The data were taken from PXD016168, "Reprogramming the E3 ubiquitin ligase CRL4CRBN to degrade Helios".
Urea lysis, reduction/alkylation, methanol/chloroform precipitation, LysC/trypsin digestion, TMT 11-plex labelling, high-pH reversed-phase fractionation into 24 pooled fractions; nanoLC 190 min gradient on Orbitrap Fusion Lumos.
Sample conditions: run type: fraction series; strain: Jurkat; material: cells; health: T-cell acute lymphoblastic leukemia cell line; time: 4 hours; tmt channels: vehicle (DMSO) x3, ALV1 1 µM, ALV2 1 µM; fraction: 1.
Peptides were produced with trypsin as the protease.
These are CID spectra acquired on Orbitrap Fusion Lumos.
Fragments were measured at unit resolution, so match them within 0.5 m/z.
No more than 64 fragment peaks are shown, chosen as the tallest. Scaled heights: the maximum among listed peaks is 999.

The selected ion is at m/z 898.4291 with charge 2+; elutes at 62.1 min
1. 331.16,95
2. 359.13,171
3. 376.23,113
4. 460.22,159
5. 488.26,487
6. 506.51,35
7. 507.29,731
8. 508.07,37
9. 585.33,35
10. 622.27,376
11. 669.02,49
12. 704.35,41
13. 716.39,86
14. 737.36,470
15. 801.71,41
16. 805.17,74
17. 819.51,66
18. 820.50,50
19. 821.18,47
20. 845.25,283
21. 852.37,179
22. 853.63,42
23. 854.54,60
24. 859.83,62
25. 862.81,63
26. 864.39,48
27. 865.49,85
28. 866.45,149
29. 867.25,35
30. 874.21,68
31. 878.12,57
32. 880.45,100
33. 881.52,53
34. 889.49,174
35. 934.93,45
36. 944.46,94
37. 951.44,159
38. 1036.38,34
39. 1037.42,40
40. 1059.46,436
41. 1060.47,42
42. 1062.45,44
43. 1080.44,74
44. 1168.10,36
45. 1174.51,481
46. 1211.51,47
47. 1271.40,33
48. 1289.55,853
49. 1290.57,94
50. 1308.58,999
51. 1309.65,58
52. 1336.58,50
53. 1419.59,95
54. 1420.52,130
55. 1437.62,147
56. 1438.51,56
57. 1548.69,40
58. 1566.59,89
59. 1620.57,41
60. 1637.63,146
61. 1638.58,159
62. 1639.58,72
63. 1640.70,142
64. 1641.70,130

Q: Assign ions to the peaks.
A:
mz,ion
376.23,y1+ +K[+229.1629]
507.29,y2+ +M
622.27,y3+ +D
737.36,y4+ +D
852.37,y5+ +D
951.44,y6+ +V
1080.44,y7+ +E
1211.51,y8+ +M
1308.58,y9+ +P
1437.62,y10+ +E
359.13,b1+ +[+229.1629]-E
488.26,b2+ +E
585.33,b3+ +P
716.39,b4+ +M
845.25,b5+ +E
944.46,b6+ +V
1059.46,b7+ +D
1174.51,b8+ +D
1289.55,b9+ +D
1420.52,b10+ +M
1062.45,y7-H2O+
1419.59,y10-H2O+
1271.40,b9-H2O+
331.16,a1+
460.22,a2+
889.49,parent-H2O++
1060.47,b7+ M+1
1309.65,y9+ M+1
1438.51,y10+ M+1

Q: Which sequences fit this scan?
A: [+229.1629]-EEPMEVDDDMK[+229.1629]
P(correct): 0.99

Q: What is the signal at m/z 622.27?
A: The peak at m/z 622.27 is y3+: the last 3 residues (DMK), charge 1+.

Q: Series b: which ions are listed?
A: b1, b2, b3, b4, b5, b6, b7, b8, b9 and b10.